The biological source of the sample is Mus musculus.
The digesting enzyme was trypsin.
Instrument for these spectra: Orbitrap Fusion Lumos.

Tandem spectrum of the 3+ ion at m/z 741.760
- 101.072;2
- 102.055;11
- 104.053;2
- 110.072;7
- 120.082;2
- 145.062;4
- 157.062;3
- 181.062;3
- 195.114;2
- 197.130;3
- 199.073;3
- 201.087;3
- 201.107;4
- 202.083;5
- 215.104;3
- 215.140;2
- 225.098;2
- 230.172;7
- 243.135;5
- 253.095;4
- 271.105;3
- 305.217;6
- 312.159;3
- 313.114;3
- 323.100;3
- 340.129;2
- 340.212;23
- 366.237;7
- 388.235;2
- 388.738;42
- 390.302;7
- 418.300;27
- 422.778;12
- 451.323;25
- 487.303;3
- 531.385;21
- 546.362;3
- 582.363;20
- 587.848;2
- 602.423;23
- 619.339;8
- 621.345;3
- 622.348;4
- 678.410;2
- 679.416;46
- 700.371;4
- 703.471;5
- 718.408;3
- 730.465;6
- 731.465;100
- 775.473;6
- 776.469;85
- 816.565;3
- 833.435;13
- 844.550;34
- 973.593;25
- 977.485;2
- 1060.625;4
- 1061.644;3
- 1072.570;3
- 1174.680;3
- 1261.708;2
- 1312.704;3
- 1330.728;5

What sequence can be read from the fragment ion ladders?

The neutral mass calculated from the precursor m/z 741.760 and charge 3+ is 2222.258 Da.

From the C-terminus, the y series, with water plus one proton (19.018) as its origin:
y1 451.323: +432.305 = K(+304.21)
y2 582.363: +131.040 = M
y3 679.416: +97.053 = P
y4 776.469: +97.053 = P
Delta (MH+ - last y): 1446.80 = a gap (residues unknown)

Starting from a proton (1.007), the b series reads from the N-terminus:
b1 418.300: +417.293 = L/I with the terminal +304.21
b2 531.385: +113.085 = L/I
b3 602.423: +71.038 = A
b4 731.465: +129.042 = E
b5 844.550: +113.085 = L/I
b6 973.593: +129.043 = E
b7 1060.625: +87.032 = S
b? 1261.708: +201.083 = a gap, perhaps N + S

Between the cleavages of b 1261.708 and y 776.469, by the precursor mass: 186.10 = a gap, perhaps W, or S + V

Combined: [+304.2071]-LLAELES[201.083 Da][186.10 Da]PPMK[+304.2071]. These steps give only the mass of each gap. L is written for L/I.

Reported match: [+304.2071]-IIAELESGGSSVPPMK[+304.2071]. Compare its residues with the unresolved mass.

GGS accounts for the 201.083 gap (calc. 201.075).
SV accounts for the 186.10 gap (calc. 186.100).
Total: 2222.248 Da calculated, 2222.258 Da from the precursor.

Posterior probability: 0.99
Peak annotations:
immonium E: 102.055
immonium M: 104.053
int. SG: 145.062
int. PP: 195.114
int. VP: 197.130
int. AE: 201.087
int. SGG: 202.083
int. EL-CO: 215.140
int. EL: 243.135
whole tag: 305.217
y3++: 340.212
y4++: 388.738
a1+: 390.302
b1+: 418.300
y1+: 451.323
b2+: 531.385
y2+: 582.363
b3+: 602.423
y3+: 679.416
a4+: 703.471
b4+: 731.465
y4+: 776.469
b5+: 844.550
b6+: 973.593
b7+: 1060.625
b10+: 1261.708
b11-H2O+: 1330.728